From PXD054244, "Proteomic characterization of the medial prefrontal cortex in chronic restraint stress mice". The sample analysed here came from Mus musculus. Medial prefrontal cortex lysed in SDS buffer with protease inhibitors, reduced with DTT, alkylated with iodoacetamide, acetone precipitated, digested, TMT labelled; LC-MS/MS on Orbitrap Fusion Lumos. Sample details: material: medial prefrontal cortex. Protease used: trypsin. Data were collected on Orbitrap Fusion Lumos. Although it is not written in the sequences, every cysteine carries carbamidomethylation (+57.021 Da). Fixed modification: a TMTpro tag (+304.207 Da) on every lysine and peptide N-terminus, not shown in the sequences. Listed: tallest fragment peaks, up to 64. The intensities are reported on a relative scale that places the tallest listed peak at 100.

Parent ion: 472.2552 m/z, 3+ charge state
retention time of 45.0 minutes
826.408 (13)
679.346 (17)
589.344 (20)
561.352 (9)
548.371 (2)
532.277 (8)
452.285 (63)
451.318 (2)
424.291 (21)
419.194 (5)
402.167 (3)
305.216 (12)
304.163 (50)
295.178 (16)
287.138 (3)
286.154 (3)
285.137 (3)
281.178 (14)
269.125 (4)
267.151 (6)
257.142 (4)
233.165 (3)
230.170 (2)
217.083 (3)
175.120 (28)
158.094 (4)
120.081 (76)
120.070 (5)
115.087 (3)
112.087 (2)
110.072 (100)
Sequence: FHFFLDER
Match confidence: very strong
Elemental formula: C62[13C]7H96N14[15N]2O16
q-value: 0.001
From protein: Cadherin 18 (Cdh18, E9Q9Q6)
Protein positions: 523-530
Stretches of unproven order: none
Ions assigned: 175.120 is y1+, 304.163 is y2+, 419.194 is y3+, 532.277 is y4+, 679.346 is y5+, 826.408 is y6+, 452.285 is b1+, 589.344 is b2+, 295.178 is b2++, 158.094 is y1-NH3+, 286.154 is y2-H2O+, 287.138 is y2-NH3+, 402.167 is y3-NH3+, 424.291 is a1+, 561.352 is a2+, 257.142 is internal-HF-CO, 285.137 is internal-HF, 110.072 is H immonium, 112.087 is R-NH3 immonium, 120.081 is F immonium, 305.216 is tag ion